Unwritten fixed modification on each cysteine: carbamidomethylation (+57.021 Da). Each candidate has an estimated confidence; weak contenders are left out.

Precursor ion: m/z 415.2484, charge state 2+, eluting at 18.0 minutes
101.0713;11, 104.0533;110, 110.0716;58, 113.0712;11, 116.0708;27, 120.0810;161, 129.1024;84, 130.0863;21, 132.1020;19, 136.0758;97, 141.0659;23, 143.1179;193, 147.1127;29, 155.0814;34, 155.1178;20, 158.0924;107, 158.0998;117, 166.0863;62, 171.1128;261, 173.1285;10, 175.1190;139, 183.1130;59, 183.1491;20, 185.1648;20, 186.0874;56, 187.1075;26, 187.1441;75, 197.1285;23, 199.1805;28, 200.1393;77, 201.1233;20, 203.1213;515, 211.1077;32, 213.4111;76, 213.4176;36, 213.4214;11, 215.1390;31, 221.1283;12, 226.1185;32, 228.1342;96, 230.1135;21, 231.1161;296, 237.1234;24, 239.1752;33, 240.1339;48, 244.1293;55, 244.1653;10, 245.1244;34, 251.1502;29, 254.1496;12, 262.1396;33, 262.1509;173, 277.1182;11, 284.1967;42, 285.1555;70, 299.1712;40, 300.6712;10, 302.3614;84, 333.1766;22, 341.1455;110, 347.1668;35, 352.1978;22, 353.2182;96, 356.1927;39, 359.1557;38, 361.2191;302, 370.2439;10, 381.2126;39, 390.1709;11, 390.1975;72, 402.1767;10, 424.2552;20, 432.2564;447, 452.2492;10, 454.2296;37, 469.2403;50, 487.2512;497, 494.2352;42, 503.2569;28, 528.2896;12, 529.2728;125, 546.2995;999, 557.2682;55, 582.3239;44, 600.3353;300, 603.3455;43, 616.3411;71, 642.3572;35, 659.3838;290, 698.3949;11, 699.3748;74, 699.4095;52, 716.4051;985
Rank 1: LGLNAVSR
Confidence in the match: secure, 99%
Also possible: none found
Calculated monoisotopic mass: 828.4818 Da
Matched intensity: 53%
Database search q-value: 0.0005
From protein: NADH-quinone oxidoreductase (JBJ86_04390, A0AAN5PEI8)
Order taken from the database: none
Peak assignments: 546.2995 = y5+, 716.4051 = y7+, 432.2564 = y4+, 361.2191 = y3+, 659.3838 = y6+, 171.1128 = b2+, 143.1179 = a2+, 262.1509 = y2+, 175.1190 = y1+, 529.2728 = y5-NH3+, 158.0924 = y1-NH3+, 228.1342 = internal LN, 200.1393 = internal LN-CO, 699.3748 = y7-NH3+, 285.1555 = internal GLN, 186.0874 = internal NA, 284.1967 = b3+, 299.1712 = internal LNA, 356.1927 = internal GLNA, 381.2126 = b4-NH3+, 642.3572 = y6-NH3+, 245.1244 = y2-NH3+, 187.1075 = internal VS, 528.2896 = y5-H2O+, 698.3949 = y7-H2O+, 452.2492 = b5-NH3+

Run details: Material from Legionella pneumophila was analysed. Enzyme: trypsin. The peptide ions were fragmented by HCD; the mass spectrometer was Q Exactive.